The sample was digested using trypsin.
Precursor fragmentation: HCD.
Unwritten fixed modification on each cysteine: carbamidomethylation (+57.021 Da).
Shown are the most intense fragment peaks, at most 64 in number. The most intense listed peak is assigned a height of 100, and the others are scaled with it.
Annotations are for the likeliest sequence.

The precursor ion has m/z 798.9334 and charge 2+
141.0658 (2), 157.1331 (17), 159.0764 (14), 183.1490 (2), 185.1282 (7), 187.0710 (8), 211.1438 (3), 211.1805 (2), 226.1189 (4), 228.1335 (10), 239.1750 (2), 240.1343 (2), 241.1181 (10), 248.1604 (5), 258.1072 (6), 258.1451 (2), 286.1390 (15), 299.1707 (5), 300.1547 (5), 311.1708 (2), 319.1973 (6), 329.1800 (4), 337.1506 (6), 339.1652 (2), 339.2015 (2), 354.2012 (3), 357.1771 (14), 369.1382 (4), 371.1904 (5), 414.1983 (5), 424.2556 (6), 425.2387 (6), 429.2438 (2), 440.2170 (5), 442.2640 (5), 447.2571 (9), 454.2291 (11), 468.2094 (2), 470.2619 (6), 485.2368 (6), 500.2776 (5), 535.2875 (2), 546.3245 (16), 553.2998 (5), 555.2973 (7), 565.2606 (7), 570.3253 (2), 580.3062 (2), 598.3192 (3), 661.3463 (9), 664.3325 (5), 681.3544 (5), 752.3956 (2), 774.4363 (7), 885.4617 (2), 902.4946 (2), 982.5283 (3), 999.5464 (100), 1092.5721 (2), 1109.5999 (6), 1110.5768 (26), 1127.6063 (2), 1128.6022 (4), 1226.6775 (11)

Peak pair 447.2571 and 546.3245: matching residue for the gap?
The gap is 99.0674, which matches valine (V), residue mass 99.0684.

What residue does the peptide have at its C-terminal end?
Lysine (K).

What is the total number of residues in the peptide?
A total of 15 residues.

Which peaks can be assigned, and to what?
157.1331 a2, 159.0764 internal-N(deam)A-CO, 185.1282 b2, 187.0710 internal-N(deam)A, 226.1189 internal-QP, 228.1335 internal-VQ, 248.1604 y2, 286.1390 internal-N(deam)AV, 299.1707 internal-AVQ, 300.1547 b3, 319.1973 y3, 339.2015 internal-PQL, 357.1771 internal-QLD, 371.1904 b4, 414.1983 internal-N(deam)AVQ, 429.2438 y4-H2O, 442.2640 a5, 447.2571 y4, 454.2291 internal-PQLD, 470.2619 b5, 500.2776 y9++, 546.3245 y5, 553.2998 internal-PQLDV, 555.2973 y10-H2O++, 570.3253 a6, 580.3062 b6-H2O, 598.3192 b6, 661.3463 y6, 681.3544 internal-PQLDVQ, 774.4363 y7, 885.4617 y8-NH3, 902.4946 y8, 982.5283 y9-NH3, 999.5464 y9, 1109.5999 y10-H2O, 1110.5768 y10-NH3, 1127.6063 y10, 1226.6775 y11

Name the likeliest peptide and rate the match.
ALN(deam)AVQPQLDVQATK (99%)

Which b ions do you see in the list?
b2, b3, b4, b5 and b6.